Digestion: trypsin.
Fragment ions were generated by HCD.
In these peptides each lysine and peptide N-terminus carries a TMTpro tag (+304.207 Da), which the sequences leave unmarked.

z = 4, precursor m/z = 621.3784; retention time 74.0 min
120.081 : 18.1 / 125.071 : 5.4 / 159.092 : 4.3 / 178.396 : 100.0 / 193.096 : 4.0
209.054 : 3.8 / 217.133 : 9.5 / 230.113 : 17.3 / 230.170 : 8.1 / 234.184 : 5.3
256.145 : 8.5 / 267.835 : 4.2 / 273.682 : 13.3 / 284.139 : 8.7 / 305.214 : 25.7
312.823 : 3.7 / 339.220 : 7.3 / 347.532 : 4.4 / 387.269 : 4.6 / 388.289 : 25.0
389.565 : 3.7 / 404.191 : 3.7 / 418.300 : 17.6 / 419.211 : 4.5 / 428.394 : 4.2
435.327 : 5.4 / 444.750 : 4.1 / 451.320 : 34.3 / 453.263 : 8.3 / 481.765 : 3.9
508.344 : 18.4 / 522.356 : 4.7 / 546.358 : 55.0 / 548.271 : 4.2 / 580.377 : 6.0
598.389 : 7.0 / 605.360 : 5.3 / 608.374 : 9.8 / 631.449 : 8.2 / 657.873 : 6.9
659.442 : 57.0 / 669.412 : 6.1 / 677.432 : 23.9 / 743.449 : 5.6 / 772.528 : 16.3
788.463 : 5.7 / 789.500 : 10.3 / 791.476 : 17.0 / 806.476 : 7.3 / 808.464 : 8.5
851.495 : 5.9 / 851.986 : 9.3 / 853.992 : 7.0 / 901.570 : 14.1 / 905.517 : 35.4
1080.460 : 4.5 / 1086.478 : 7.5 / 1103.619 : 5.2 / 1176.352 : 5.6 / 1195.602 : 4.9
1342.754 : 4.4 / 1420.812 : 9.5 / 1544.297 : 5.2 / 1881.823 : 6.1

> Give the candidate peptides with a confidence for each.
1. LQLLEPFKPWNGK	0.99

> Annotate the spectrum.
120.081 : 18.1 Imm-F / 125.071 : 5.4 unknown / 159.092 : 4.3 Imm-W / 178.396 : 100.0 unknown / 193.096 : 4.0 unknown
209.054 : 3.8 unknown / 217.133 : 9.5 unknown / 230.113 : 17.3 unknown / 230.170 : 8.1 unknown / 234.184 : 5.3 unknown
256.145 : 8.5 PW-CO internal / 267.835 : 4.2 unknown / 273.682 : 13.3 unknown / 284.139 : 8.7 PW internal / 305.214 : 25.7 whole tag
312.823 : 3.7 unknown / 339.220 : 7.3 unknown / 347.532 : 4.4 unknown / 387.269 : 4.6 unknown / 388.289 : 25.0 unknown
389.565 : 3.7 unknown / 404.191 : 3.7 unknown / 418.300 : 17.6 b1 / 419.211 : 4.5 unknown / 428.394 : 4.2 unknown
435.327 : 5.4 unknown / 444.750 : 4.1 y5-NH3^2 / 451.320 : 34.3 y1 / 453.263 : 8.3 y5^2 / 481.765 : 3.9 unknown
508.344 : 18.4 y2 / 522.356 : 4.7 unknown / 546.358 : 55.0 b2 / 548.271 : 4.2 unknown / 580.377 : 6.0 FK internal
598.389 : 7.0 unknown / 605.360 : 5.3 y3-NH3 / 608.374 : 9.8 unknown / 631.449 : 8.2 a3 / 657.873 : 6.9 unknown
659.442 : 57.0 b3 / 669.412 : 6.1 y6^2 / 677.432 : 23.9 PFK internal / 743.449 : 5.6 unknown / 772.528 : 16.3 b4
788.463 : 5.7 unknown / 789.500 : 10.3 b8^2 / 791.476 : 17.0 y8^2 / 806.476 : 7.3 EPFK internal / 808.464 : 8.5 y4
851.495 : 5.9 unknown / 851.986 : 9.3 unknown / 853.992 : 7.0 unknown / 901.570 : 14.1 b5 / 905.517 : 35.4 y5
1080.460 : 4.5 unknown / 1086.478 : 7.5 unknown / 1103.619 : 5.2 unknown / 1176.352 : 5.6 unknown / 1195.602 : 4.9 unknown
1342.754 : 4.4 unknown / 1420.812 : 9.5 unknown / 1544.297 : 5.2 unknown / 1881.823 : 6.1 unknown

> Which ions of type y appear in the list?
y1, y2, y4, y5, y6 and y8.

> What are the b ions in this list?
b1, b2, b3, b4, b5 and b8.

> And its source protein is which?
Homocitrate dehydratase, mitochondrial (ACO2, P39533), residues 569 to 581.

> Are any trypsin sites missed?
It has none.